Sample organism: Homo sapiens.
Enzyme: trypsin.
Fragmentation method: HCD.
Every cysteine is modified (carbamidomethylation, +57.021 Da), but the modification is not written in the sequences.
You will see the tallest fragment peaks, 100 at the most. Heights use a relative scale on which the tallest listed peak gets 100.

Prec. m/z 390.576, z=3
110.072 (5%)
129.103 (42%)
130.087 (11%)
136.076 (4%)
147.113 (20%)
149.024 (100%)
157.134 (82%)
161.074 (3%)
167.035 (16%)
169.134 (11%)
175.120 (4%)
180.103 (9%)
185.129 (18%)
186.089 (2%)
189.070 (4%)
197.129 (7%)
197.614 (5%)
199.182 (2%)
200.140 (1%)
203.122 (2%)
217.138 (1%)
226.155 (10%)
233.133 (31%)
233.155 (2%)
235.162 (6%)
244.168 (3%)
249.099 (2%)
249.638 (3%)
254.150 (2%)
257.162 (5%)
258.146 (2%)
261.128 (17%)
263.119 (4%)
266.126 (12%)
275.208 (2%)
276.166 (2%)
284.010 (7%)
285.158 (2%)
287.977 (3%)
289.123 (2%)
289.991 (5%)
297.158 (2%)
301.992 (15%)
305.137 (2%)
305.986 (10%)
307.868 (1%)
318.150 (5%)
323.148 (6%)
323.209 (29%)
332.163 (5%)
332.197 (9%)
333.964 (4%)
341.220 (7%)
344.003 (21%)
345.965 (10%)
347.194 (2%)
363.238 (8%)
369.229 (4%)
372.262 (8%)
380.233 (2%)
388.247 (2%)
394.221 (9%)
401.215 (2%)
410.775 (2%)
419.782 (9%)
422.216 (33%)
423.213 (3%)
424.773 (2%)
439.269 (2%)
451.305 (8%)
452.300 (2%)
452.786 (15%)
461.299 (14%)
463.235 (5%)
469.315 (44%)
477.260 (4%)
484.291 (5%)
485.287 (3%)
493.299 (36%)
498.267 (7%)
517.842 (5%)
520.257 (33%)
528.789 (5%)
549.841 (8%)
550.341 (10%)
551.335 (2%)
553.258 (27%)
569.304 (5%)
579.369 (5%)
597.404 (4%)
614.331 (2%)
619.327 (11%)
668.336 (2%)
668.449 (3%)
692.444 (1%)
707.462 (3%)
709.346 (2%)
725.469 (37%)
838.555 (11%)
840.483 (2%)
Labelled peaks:
147.113 → y1 +K
275.208 → y2 +K
372.262 → y3 +P
469.315 → y4 +P
235.162 → y4^2+
668.449 → y6 +AK
725.469 → y7 +G
363.238 → y7^2+
838.555 → y8 +L
419.782 → y8^2+
493.299 → y9^2+ +M[Oxidation]
549.841 → y10^2+ +I
185.129 → b2 +AI
332.163 → b3 +M[Oxidation]
129.103 → y1-H2O
130.087 → y1-NH3
451.305 → y4-H2O
461.299 → y9-CH4SO^2+
517.842 → y10-CH4SO^2+
157.134 → a2
257.162 → int GAK
318.150 → int M[Oxidation]LG
323.209 → int KPP
550.341 → y10^2+ M+1
Proposed peptides:
- AIM[Oxidation]LGAKPPKK (99%)
Mods: oxidation on M3
Chemical formula: C53H96N14O13S
Theoretical neutral mass: 1168.7002 Da
Bond coverage: 9 of 10
Protein's organism: Homo sapiens